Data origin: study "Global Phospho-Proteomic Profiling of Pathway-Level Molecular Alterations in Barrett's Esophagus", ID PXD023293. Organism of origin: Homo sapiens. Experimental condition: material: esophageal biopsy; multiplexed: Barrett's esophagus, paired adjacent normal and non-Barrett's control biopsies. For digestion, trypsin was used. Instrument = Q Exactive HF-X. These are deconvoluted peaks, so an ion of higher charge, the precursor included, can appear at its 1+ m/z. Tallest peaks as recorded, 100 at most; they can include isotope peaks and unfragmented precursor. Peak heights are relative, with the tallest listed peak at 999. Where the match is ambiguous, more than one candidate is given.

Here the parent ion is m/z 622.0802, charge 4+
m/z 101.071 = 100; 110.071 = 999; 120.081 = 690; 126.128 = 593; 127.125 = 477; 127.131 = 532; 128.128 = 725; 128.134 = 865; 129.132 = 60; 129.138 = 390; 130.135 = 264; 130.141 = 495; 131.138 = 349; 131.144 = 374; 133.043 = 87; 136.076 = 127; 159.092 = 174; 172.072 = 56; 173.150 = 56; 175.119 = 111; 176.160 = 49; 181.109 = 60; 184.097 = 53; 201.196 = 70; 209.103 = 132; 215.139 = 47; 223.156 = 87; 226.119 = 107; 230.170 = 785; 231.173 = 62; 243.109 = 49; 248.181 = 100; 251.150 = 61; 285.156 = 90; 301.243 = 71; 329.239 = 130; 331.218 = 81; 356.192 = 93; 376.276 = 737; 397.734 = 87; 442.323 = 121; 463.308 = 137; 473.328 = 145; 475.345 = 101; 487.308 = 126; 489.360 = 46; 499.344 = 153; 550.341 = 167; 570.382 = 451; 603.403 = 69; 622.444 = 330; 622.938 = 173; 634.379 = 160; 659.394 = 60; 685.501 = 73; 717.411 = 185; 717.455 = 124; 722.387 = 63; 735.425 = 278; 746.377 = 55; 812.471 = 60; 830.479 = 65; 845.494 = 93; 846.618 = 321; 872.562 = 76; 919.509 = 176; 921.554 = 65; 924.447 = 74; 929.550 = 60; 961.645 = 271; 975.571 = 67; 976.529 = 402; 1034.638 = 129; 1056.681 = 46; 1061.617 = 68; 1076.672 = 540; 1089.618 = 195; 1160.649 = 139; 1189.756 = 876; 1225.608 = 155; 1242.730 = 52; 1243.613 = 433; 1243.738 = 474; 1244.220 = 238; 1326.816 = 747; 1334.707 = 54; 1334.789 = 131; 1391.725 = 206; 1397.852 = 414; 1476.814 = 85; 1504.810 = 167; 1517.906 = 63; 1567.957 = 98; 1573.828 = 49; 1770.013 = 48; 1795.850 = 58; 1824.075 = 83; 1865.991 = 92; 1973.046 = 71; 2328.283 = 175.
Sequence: (tmt)-IGSFTIQNVFPQSDGDSSK(tmt) (0.90)
Mods: a TMT 6/10/11-plex tag on the N-terminus and a TMT 6/10/11-plex tag on K19 | Elemental formula: C104[13C]8H175N25[15N]2O36 | Matched intensity: 42% | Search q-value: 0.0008 | Source protein: Heat shock 70 kDa protein 4L (HSPA4L, O95757) | Residues: 459-477 | Neutral mass: 2484.292 Da
Ions assigned:
101.071 → imm. Q
120.081 → imm. F
126.128 → reporter
127.125 → reporter
127.131 → reporter
128.128 → reporter
128.134 → reporter
129.132 → reporter
129.138 → reporter
130.135 → reporter
130.141 → reporter
131.138 → reporter
131.144 → reporter
223.156 → y2-H2O++
230.170 → tag ion
231.173 → tag ion isotope
376.276 → y1
463.308 → y2
487.308 → b3
550.341 → y3
634.379 → b4
717.411 → b5-H2O
722.387 → y5
735.425 → b5
924.447 → y7